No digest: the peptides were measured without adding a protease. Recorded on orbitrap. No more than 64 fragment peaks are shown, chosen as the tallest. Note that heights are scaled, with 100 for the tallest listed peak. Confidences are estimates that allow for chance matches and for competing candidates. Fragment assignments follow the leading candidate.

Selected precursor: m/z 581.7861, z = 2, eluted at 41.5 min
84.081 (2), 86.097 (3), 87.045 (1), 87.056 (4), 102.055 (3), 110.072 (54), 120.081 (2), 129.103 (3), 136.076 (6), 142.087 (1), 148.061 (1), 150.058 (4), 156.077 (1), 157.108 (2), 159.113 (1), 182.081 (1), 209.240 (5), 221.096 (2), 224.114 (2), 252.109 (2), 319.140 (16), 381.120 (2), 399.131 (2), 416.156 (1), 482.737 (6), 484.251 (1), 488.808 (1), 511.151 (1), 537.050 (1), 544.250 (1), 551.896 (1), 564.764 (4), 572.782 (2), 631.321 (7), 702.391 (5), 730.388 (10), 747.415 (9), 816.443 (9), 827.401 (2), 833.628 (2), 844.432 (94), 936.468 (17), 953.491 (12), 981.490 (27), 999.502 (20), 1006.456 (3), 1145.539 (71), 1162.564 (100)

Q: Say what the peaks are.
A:
87.056	N immonium
102.055	E immonium
110.072	H immonium
120.081	F immonium
136.076	Y immonium
182.081	y1
224.114	int. NH-CO
252.109	int. NH
319.140	y2
416.156	y3-NH3
482.737	b8-NH3^2
484.251	b4
572.782	precursor-H2O^2
631.321	b5
702.391	a6
730.388	b6
827.401	b7-NH3
844.432	b7
953.491	a8
981.490	b8
1006.456	y8
1162.564	precursor

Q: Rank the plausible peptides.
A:
* RPTEFVNHY - confident, 99%